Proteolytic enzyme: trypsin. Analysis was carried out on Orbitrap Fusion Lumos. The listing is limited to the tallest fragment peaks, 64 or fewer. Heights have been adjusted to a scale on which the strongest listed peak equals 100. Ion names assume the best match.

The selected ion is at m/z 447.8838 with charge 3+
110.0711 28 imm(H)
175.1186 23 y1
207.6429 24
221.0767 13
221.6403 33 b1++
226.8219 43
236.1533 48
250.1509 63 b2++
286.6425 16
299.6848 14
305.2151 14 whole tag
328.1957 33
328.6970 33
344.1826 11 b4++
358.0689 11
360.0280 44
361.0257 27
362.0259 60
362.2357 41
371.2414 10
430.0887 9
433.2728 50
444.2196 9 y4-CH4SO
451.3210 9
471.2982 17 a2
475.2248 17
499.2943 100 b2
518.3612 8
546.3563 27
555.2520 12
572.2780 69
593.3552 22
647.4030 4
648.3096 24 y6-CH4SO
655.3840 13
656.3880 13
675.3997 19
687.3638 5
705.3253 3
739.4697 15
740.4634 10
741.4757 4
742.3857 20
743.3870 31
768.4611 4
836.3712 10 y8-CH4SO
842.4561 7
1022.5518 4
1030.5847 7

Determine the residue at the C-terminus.
It is arginine (R).

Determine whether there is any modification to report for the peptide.
Yes. Mods: a TMTpro tag on the N-terminus and oxidation on M8.

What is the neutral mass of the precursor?
1340.630 Da [(m/z − 1.00728) × 3].

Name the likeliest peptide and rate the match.
(tmtpro)-HGMGFEGM(ox)R (fairly high)

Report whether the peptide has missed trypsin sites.
No.